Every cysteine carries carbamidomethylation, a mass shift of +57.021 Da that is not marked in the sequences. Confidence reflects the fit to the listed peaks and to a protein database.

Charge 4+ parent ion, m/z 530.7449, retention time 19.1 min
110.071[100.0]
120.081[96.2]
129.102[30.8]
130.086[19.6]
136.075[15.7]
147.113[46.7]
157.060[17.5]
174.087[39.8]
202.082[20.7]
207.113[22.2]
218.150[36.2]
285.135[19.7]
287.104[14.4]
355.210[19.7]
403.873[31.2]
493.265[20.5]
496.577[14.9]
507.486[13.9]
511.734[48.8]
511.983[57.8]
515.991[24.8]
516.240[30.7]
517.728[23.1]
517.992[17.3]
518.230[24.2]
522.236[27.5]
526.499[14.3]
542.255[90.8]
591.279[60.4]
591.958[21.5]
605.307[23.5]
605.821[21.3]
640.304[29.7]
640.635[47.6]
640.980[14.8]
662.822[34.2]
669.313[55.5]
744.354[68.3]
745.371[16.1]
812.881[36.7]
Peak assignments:
y1: 147.113
y2: 218.150
y3: 355.210
y9^2: 493.265
y11^2: 605.307
y11^3: 403.873
y12^2: 662.822
y13^2: 744.354
y13^3: 496.577
y14^2: 812.881
y14^3: 542.255
y15^3: 591.279
y16^3: 640.304
y17^3: 669.313
b2: 202.082
y1-H2O: 129.102
y1-NH3: 130.086
a2: 174.087
FH internal: 285.135
imm H: 110.071
imm F: 120.081
imm Y: 136.075
y16^3 13C: 640.635
Shortlist:
1. NSFFHYDSHSRSNSVHAK [99%]
Modified residues: none
Chemical formula: C92H130N30O29
Error: -5.4 ppm
Bonds covered: 11 of 17
Organism: Homo sapiens

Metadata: Material from Homo sapiens was analysed. enzyme=trypsin. The technique used to fragment the peptides was HCD.